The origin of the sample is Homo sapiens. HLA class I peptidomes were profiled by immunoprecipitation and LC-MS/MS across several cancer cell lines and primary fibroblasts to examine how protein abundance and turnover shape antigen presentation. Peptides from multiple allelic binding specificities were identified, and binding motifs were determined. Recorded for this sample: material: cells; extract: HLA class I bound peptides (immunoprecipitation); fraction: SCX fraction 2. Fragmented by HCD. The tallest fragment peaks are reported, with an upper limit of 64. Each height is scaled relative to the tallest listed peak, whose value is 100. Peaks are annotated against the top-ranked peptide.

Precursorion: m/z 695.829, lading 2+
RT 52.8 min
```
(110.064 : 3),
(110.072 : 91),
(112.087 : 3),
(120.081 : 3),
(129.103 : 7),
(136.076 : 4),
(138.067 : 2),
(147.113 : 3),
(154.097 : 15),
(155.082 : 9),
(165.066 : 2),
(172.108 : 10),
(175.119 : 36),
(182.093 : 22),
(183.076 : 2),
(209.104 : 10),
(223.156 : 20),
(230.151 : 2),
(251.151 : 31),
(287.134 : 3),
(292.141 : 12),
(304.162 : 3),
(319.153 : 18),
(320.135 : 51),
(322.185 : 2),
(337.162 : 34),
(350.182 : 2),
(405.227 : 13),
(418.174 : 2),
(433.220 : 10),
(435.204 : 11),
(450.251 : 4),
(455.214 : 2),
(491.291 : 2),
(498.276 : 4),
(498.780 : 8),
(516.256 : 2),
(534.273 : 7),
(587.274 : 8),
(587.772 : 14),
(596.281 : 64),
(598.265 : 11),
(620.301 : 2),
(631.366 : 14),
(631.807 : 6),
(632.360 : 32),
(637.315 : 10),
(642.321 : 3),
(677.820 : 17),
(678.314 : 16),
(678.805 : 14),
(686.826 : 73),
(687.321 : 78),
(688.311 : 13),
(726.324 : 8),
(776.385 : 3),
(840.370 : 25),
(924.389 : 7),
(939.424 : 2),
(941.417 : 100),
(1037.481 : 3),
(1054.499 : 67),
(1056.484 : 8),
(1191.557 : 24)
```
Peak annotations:
y1 +R 175.119
y2 +Q[Deamidated] 304.162
y3 +M 435.204
y4 +Y 598.265
y5 +Q 726.324
y6 +N 840.370
y7 +T 941.417
y8 +L 1054.499
y9 +H 1191.557
y9++ 596.281
y10++ +A 631.807
b3 +QAH 337.162
b4 +L 450.251
y2-NH3 287.134
y3-NH3 418.174
y7-NH3 924.389
y8-NH3 1037.481
y9-H2O++ 587.274
y9-NH3++ 587.772
b2-H2O 182.093
b2-NH3 183.076
b3-H2O 319.153
b3-NH3 320.135
b4-NH3 433.220
b5-NH3 534.273
b8-NH3 939.424
a2 172.108
prec-H2O++ 686.826
prec-NH3++ 687.321
int(AH) 209.104
int(HL-CO) 223.156
int(HL) 251.151
H immonium 110.072
R-NH3 immonium 112.087
Y immonium 136.076
Possible peptides:
#1 QAHLTNQYMQ[Deamidated]R	confident
Formula: C58H91N19O19S | Backbone bonds with an ion: 10 of 10 | Protein match: Polyadenylate-binding protein 1 (PABPC1, P11940) | Protein positions: 375-385 | Precursor neutral mass: 1389.643 Da | Residues whose order the peaks leave open: none